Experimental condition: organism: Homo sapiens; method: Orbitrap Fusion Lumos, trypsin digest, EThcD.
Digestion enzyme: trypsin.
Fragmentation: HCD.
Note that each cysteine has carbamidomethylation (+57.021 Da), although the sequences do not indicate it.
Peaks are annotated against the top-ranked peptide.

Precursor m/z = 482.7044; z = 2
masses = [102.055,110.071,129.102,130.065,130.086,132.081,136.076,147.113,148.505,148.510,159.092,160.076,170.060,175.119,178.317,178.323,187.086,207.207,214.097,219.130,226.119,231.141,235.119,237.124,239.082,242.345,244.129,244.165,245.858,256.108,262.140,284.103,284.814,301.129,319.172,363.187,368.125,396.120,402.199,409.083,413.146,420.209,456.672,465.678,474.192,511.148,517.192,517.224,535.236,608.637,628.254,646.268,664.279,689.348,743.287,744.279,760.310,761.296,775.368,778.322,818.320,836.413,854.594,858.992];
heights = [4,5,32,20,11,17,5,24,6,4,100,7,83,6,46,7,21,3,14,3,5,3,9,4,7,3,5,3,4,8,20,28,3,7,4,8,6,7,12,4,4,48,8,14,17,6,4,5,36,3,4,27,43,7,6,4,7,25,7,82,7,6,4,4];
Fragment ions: 147.113 -> y1; 262.140 -> y2; 363.187 -> y3; 420.209 -> y4; 535.236 -> y5; 664.279 -> y6; 778.322 -> y7; 301.129 -> b2; 129.102 -> y1-H2O; 130.086 -> y1-NH3; 244.129 -> y2-H2O; 402.199 -> y4-H2O; 517.224 -> y5-H2O; 646.268 -> y6-H2O; 760.310 -> y7-H2O; 761.296 -> y7-NH3; 284.103 -> b2-NH3; 413.146 -> b3-NH3; 474.192 -> p-NH3++; 102.055 -> imm E; 159.092 -> imm W
Top hit: WNEDGTDK (99%)
Elemental formula: C40H57N11O17 | Cleavages seen: 7 of 7 | Observed mass: 963.394 Da | Residues whose order the peaks leave open: none